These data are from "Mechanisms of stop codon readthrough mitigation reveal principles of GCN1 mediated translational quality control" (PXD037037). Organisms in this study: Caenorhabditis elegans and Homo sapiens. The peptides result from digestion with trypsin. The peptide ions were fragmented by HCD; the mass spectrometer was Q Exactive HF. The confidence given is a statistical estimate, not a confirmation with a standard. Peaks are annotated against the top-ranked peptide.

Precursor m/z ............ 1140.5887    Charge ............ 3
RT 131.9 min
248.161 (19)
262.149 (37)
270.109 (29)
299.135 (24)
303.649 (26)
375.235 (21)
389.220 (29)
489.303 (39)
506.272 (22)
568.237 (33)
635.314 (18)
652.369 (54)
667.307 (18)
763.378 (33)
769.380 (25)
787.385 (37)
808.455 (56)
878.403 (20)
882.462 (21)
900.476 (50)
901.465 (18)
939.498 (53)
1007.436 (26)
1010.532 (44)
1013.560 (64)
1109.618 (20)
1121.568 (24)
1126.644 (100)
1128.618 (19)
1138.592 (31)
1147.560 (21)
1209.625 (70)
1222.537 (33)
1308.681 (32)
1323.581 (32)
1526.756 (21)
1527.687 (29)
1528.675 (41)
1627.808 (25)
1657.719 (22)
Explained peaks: 248.161: y2; 489.303: y5; 652.369: y6; 808.455: y8; 939.498: y9; 1010.532: y10; 1138.592: y11; 1209.625: y12; 1308.681: y13; 1526.756: y15; 1627.808: y16; 1147.560: y23^2+; 787.385: b7; 900.476: b8; 1013.560: b9; 1126.644: b10; 1121.568: y11-NH3; 769.380: b7-H2O; 882.462: b8-H2O; 1109.618: b10-NH3; 270.109: internal-PGD; 299.135: internal-PSN; 568.237: internal-PSNPGD
Sequences that fit: {"LAK[Carbamidomethyl]DSNTILLPSNPGDVTSMVAQAMGVYGALTK": "35%", "[Carbamidomethyl]-LAKDSNTILLPSNPGDVTSMVAQAMGVYGALTK": "5%"}